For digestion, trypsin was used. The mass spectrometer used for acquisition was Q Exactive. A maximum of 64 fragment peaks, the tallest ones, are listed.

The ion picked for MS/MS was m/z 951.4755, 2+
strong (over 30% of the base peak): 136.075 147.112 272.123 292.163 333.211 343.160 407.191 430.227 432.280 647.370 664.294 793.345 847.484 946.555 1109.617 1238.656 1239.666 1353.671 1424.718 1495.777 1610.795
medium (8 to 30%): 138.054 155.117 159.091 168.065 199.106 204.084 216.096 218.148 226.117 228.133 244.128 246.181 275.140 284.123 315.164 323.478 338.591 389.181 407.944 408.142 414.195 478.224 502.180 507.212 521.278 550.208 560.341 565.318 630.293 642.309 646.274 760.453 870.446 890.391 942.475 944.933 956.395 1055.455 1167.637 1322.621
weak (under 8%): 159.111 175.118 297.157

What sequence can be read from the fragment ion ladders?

With m/z 951.4755 and charge 2+, the precursor has a neutral mass of 1900.936 Da.

y ladder from the C-terminus, baseline water + proton = 19.018:
y1 147.112: +128.094 = K
y2 246.181: +99.069 = V
y3 333.211: +87.030 = S
y4 432.280: +99.069 = V
y5 560.341: +128.061 = Q
y6 647.370: +87.029 = S
y7 760.453: +113.083 = L/I
y8 847.484: +87.031 = S
y9 946.555: +99.071 = V
y10 1109.617: +163.062 = Y
y11 1238.656: +129.039 = E
y12 1353.671: +115.015 = D
y13 1424.718: +71.047 = A
y ion 1610.795: +186.077 = a gap that may be W, or A + D, or E + G (this step gives no order)
From the last y ion up to MH+: 291.15 = a gap that may be K + Y (this step gives no order)

b-ion ladder, read starting at the N-terminus, from a single proton (1.007):
b2 292.163: +291.156 = a gap that may be K + Y (this step gives no order)
b3 407.191: +115.028 = D
b4 478.224: +71.033 = A
b ion 664.294: +186.070 = a gap that may be W, or A + D, or E + G (this step gives no order)
b ion 793.345: +129.051 = E
b ion 956.395: +163.050 = Y
b ion 1055.455: +99.060 = V

Together the steps give [291.156]DAADEYVSLSQVSVK, with each open stretch written as its mass. L stands for leucine or isoleucine, which have the same mass.

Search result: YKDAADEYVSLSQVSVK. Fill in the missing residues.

291.156 = YK (calculated 291.158)
The whole peptide comes to 1900.942 Da, against 1900.936 measured.

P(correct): 99%
Peak labels:
imm(Y) 136.075
y1 147.112
internal-SQ 216.096
internal-QV 228.133
internal-KD 244.128
y2 246.181
b2-NH3 275.140
b2 292.163
internal-KDA 315.164
y3 333.211
b3-H2O 389.181
b3 407.191
y4 432.280
b4 478.224
y5 560.341
b6-H2O 646.274
y6 647.370
b6 664.294
y7 760.453
b7 793.345
y8 847.484
precursor-H2O²⁺ 942.475
y9 946.555
b8 956.395
b9 1055.455
y10 1109.617
y11 1238.656
y11 iso1 1239.666
y12 1353.671
y13 1424.718
y14 1495.777
y15 1610.795